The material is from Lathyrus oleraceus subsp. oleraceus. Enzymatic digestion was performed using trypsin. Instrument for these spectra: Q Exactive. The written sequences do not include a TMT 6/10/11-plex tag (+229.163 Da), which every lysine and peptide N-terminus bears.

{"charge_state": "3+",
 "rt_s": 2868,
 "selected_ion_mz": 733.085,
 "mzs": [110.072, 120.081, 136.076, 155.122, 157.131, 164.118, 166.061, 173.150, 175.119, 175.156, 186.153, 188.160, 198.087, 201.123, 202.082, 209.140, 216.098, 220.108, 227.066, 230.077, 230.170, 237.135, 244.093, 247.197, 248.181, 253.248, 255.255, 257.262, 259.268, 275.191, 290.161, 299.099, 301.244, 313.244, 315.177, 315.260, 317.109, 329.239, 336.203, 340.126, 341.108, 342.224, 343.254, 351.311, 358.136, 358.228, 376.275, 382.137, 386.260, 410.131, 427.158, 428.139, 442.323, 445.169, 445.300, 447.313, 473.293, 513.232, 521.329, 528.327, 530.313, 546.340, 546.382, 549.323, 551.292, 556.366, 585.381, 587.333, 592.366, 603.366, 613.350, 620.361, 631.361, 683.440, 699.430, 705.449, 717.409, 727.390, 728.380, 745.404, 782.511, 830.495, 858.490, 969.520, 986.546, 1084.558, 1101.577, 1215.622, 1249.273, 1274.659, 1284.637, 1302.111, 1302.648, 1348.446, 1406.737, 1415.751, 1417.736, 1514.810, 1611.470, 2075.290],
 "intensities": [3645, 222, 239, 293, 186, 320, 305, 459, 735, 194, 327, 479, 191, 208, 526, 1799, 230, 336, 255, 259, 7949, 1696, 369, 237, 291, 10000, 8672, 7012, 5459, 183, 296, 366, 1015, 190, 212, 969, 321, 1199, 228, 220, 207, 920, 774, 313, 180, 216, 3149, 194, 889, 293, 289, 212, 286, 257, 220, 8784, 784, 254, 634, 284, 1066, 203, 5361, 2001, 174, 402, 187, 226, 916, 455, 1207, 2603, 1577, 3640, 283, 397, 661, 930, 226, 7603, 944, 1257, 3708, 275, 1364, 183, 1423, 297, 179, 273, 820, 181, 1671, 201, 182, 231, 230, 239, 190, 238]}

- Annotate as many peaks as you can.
  110.072 (immonium H) | 198.087 (internal TN-H2O) | 201.123 (internal SL) | 202.082 (internal NS) | 209.140 (internal VH-CO) | 216.098 (internal TN) | 230.077 (internal DN) | 230.170 (cleaved tag) | 237.135 (internal VH) | 244.093 (internal QD) | 299.099 (internal DNS-H2O) | 301.244 (a1) | 317.109 (internal DNS) | 329.239 (b1) | 336.203 (internal VHV) | 342.224 (y4++) | 358.136 (internal QDN) | 376.275 (y1) | 386.260 (b2) | 445.169 (internal QDNS) | 445.300 (a3) | 447.313 (y2) | 473.293 (b3) | 530.313 (b4) | 546.382 (y3) | 603.366 (a5) | 613.350 (b5-H2O) | 631.361 (b5) | 683.440 (y4) | 717.409 (a6) | 727.390 (b6-H2O) | 728.380 (b6-NH3) | 745.404 (b6) | 782.511 (y5) | 830.495 (a7) | 858.490 (b7) | 969.520 (b8-NH3) | 986.546 (b8) | 1084.558 (b9-NH3) | 1101.577 (b9) | 1215.622 (b10) | 1274.659 (a11) | 1284.637 (b11-H2O) | 1302.648 (b11) | 1514.810 (b13)

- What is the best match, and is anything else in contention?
  1. VGSGTNIQDNSLVHVAK (prob. 0.99)

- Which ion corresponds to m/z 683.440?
  m/z: 683.440 | Ion: y4 | Description: the last 4 residues (HVAK), charge 1+